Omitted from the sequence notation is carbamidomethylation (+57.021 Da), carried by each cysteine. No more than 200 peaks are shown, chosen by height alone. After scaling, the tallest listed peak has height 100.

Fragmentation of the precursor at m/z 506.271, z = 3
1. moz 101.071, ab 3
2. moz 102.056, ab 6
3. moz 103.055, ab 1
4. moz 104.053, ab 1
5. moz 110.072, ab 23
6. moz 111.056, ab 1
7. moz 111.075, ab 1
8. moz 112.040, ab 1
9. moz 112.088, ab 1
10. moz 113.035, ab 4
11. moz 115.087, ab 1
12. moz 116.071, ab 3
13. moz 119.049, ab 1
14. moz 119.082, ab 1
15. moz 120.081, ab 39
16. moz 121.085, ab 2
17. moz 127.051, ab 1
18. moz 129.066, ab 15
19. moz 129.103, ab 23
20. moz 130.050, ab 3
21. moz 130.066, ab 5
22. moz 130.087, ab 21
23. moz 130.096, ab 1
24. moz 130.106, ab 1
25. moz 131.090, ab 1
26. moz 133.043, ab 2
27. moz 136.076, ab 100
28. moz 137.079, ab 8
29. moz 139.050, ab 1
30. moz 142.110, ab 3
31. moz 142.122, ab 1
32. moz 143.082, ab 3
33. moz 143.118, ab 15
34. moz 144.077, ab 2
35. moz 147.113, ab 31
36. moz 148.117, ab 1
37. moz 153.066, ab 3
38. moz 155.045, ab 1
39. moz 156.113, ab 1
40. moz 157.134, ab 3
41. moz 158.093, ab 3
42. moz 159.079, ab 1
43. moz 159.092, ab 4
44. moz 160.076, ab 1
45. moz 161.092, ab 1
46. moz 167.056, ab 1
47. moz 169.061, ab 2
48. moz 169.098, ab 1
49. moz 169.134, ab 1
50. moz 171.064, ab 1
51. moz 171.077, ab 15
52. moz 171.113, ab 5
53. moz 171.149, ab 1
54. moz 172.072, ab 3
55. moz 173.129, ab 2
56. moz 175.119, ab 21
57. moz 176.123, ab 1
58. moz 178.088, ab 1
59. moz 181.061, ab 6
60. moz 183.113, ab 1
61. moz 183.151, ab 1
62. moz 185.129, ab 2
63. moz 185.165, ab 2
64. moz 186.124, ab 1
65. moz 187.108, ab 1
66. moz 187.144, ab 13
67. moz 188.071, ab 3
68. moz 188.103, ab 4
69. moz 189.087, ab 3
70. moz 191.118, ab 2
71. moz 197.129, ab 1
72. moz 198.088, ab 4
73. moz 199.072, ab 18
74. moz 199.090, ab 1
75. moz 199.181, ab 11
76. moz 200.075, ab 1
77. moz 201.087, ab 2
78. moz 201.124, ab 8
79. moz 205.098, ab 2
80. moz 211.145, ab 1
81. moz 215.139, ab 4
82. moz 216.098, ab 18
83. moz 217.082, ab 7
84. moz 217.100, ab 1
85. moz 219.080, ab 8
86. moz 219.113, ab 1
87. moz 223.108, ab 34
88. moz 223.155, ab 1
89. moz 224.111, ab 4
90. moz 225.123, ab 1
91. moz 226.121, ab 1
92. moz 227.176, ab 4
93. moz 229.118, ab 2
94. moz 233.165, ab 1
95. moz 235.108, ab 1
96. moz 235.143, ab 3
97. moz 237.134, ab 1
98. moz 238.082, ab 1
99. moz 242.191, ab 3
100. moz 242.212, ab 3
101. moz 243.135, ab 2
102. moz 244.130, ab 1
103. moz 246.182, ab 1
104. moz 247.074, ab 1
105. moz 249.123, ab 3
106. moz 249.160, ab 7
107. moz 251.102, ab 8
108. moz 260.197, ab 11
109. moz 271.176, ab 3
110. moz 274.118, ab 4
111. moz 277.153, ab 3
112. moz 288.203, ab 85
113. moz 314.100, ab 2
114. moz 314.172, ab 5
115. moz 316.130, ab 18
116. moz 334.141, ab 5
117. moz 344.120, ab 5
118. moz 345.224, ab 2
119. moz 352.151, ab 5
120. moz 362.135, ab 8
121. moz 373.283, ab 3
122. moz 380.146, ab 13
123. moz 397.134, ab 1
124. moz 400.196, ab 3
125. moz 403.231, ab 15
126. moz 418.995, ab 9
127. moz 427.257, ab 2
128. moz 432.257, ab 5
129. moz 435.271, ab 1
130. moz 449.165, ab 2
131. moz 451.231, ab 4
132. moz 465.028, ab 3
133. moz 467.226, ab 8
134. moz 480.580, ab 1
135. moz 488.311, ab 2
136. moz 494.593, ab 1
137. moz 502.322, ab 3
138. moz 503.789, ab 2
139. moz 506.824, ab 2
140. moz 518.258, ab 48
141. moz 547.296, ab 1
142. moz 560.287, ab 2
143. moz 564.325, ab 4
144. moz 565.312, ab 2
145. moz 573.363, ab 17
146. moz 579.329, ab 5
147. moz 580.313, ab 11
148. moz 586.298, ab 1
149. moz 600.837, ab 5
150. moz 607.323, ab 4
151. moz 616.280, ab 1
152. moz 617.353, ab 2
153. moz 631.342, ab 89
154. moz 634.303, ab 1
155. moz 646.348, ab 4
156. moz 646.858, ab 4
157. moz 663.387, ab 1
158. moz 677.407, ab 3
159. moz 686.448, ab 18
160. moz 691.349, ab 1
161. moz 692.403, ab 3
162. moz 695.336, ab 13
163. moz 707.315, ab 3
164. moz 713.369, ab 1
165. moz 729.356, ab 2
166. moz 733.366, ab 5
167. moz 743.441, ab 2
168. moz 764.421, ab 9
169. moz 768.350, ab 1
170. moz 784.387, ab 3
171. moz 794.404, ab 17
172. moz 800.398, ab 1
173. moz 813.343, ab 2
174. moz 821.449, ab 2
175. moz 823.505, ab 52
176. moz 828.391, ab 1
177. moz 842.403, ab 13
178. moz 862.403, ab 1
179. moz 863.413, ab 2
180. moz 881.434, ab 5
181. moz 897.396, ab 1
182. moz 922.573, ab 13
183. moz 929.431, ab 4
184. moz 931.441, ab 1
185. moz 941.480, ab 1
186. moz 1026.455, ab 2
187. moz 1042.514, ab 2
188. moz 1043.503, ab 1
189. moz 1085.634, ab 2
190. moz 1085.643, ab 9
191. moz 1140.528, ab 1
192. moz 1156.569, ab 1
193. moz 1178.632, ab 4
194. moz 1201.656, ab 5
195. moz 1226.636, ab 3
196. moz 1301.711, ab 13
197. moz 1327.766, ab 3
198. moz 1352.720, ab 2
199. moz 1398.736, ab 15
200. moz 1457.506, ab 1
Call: TNTDYVHLAELLK
ID confidence: almost certain
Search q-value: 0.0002 | From protein: Nucleoporin, putative (Tb11.03.0140, Q387F2) | Location: 1495-1507 | Neutral mass: 1515.791 Da | Order not fixed by the main ion series: T1-N2
Marked peaks: 102.056 [imm E], 110.072 [imm H], 111.075 [imm H M+1], 129.103 [y1-H2O], 130.087 [y1-NH3], 131.090 [y1-NH3 M+1], 136.076 [imm Y], 137.079 [imm Y M+1], 147.113 [y1], 148.117 [y1 M+1], 187.144 [y3^2], 188.103 [a2], 198.088 [b2-H2O], 199.072 [b2-NH3], 199.090 [b2-H2O M+1], 200.075 [b2-NH3 M+1], 216.098 [b2], 217.100 [b2 M+1], 260.197 [y2], 314.172 [LAE internal], 362.135 [TDY-H2O internal], 373.283 [y3], 380.146 [TDY internal], 400.196 [YVH internal], 427.257 [LAEL internal], 451.231 [HLAE internal], 502.322 [y4], 573.363 [y5], 600.837 [y10^2], 686.448 [y6], 823.505 [y7], 922.573 [y8], 1085.643 [y9], 1301.711 [y11], 1398.736 [y12-NH3]

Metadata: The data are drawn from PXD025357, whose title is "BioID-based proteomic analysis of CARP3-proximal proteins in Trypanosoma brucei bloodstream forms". The sample derives from Trypanosoma brucei. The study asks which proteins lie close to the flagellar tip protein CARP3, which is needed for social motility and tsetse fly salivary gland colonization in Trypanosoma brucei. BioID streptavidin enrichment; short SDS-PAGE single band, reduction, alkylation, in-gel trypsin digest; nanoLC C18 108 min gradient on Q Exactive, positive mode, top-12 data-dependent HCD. Recorded for this sample: material: cells; time: bloodstream form. For digestion, trypsin was used. MS instrument: Q Exactive. The software merged each recognised isotope cluster into one peak at charge 1.